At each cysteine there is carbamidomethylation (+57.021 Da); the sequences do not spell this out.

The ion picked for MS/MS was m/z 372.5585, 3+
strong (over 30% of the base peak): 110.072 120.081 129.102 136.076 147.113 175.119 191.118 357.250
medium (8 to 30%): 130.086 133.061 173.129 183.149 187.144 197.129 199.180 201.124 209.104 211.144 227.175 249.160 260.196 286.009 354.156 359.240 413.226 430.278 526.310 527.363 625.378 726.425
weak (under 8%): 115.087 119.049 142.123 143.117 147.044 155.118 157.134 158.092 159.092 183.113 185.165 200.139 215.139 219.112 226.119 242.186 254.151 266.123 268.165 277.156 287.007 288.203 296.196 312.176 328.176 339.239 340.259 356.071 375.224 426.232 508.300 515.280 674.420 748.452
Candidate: YLLTVLTHR - almost certain, 99%
PTMs: none; Chemical formula: C52H86N14O13; Calculated mass: 1114.6499 Da; Precursor error: +3.4 ppm; Cleavages seen: 7 of 8; Protein: Peroxisome assembly protein 12 (pex12, Q7S8U0); Protein positions: 37-45; Order taken from the database: Y1-L2
Fragment annotation:
175.119 → y1
312.176 → y2
413.226 → y3
526.310 → y4
625.378 → y5
726.425 → y6
277.156 → b2
158.092 → y1-NH3
508.300 → y4-H2O
249.160 → a2
110.072 → immonium H
136.076 → immonium Y

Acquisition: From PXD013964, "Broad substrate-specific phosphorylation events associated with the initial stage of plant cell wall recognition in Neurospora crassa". Material from Neurospora crassa was analysed. Recorded for this sample: strain: FGSC 2489; genotype: wild type; medium: Vogel's salts, pre-grown on 2% sucrose; treatment: glucomannodextrins; dose: 2 mM; time: 2 minute. Cleavage enzyme: trypsin. Acquisition instrument: Q Exactive.